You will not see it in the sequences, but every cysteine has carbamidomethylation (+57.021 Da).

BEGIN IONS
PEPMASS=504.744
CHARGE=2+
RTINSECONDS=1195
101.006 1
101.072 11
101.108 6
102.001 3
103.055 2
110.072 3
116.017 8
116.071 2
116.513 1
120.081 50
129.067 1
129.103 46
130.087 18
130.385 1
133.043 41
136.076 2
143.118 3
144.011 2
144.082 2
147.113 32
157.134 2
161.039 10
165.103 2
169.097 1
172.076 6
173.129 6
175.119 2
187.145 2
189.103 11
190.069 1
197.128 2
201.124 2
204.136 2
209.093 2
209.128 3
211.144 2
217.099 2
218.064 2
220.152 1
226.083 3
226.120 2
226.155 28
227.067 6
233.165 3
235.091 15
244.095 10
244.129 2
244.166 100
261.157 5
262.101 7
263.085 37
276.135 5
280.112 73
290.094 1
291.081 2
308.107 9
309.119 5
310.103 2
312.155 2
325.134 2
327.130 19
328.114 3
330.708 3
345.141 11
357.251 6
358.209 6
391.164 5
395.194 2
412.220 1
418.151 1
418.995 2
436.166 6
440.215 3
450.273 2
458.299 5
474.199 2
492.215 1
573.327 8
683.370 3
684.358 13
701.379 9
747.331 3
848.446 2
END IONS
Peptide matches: {"CFQDTLPK": "99%"}
Modifications: only the fixed ones
Elemental formula: C44H69N11O14S
Monoisotopic mass: 1007.4746 Da
Explained intensity: 71%
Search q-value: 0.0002
Taxon: Homo sapiens
Observed mass: 1007.473 Da
Fragment ions: immonium Q 101.072; immonium K 101.108; immonium F 120.081; y1-H2O 129.103; y1-NH3 130.087; a1 133.043; y1 147.113; internal LP 211.144; y2-H2O 226.155; internal QD 244.095; y2 244.166; internal FQ 276.135; a2 280.112; b2-H2O 290.094; b2 308.107; internal QDT-H2O 327.130; internal QDT 345.141; y3 357.251; internal FQD 391.164; b3-H2O 418.151; b3 436.166; y4 458.299; y5 573.327; y6-H2O 683.370; y6-NH3 684.358; y6 701.379; y7 848.446

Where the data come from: The material is from Homo sapiens. Peptides were generated by digestion with trypsin. Spectra from Q Exactive, fragmentation method HCD.